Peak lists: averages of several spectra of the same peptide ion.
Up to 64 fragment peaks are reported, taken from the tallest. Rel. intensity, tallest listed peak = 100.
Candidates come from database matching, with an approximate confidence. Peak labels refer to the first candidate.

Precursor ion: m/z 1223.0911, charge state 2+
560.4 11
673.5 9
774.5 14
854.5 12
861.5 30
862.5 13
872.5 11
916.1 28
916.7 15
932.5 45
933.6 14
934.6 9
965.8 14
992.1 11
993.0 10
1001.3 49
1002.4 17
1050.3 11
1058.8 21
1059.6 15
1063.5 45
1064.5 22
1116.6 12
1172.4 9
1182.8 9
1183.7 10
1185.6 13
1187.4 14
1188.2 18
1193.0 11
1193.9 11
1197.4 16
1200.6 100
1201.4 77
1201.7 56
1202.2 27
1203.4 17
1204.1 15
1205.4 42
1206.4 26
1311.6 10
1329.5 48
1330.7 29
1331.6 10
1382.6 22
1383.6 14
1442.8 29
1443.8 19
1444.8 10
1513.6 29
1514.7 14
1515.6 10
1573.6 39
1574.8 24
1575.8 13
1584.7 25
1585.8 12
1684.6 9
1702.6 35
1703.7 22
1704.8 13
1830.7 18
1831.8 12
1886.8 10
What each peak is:
  560.4 y5
  673.5 y6 +L
  774.5 y7 +T
  861.5 y8 +S
  932.5 y9 +A
  1063.5 y10 +M
  1200.6 y11 +H
  1329.5 y12 +E
  1442.8 y13 +L
  1573.6 y14 +M
  1702.6 y15 +E
  1830.7 y16 +K
  916.1 y16^2+
  1001.3 y18^2+ +AV
  1058.8 y19^2+ +D
  872.5 b8
  1116.6 b10 +ML
  1382.6 b12 +EH
  1513.6 b13 +M
  1584.7 b14 +A
  1311.6 y12-H2O
  854.5 b8-H2O
  862.5 y8 13C
  933.6 y9 13C
  1064.5 y10 13C
  1201.4 y11 13C
  1330.7 y12 13C
  1383.6 b12 13C
  1443.8 y13 13C
  1514.7 b13 13C
  1585.8 b14 13C
  1703.7 y15 13C
  1831.8 y16 13C
Interpretation: TVEDAVKEMLEHMASTLAQGER
Reliability: firm
Modified residues: none
Molecular formula: C101H169N29O37S2
Monoisotopic mass: 2444.1676 Da
Intensity explained: 64%
From protein: Integration host factor subunit beta (ihfB, P0A6Y1)
Order not fixed by the main ion series: T1-E3, A5-V6, A18-R22

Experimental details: The sample was prepared from Escherichia coli. Ion dissociation was performed by CID. Fragment masses are of low resolution, good to about 0.5 m/z.